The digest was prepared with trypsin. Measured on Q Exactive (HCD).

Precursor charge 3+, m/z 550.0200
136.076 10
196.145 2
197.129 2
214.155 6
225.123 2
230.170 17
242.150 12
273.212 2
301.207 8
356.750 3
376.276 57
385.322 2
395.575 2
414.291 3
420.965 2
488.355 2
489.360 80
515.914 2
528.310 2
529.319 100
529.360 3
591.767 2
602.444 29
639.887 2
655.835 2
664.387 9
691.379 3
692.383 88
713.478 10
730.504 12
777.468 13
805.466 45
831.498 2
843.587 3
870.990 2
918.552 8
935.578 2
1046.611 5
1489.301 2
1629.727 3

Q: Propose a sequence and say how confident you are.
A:
  [TMT6plex]-ALDYILQIIK[TMT6plex]: 99%

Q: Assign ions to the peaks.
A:
  136.076 Imm-Y
  214.155 internal-LQ-CO
  230.170 cleaved tag
  242.150 internal-LQ
  273.212 a1
  301.207 b1
  376.276 y1
  414.291 b2
  489.360 y2
  529.319 b3
  602.444 y3
  664.387 a4
  692.383 b4
  713.478 y4-NH3
  730.504 y4
  777.468 a5
  805.466 b5
  843.587 y5
  918.552 b6
  1046.611 b7

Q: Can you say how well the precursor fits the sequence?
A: Error in ppm: +0.3 (calculated m/z 550.0198).

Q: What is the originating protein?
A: Collagen alpha-5(VI) chain (COL6A5, A8TX70), residues 524 to 533.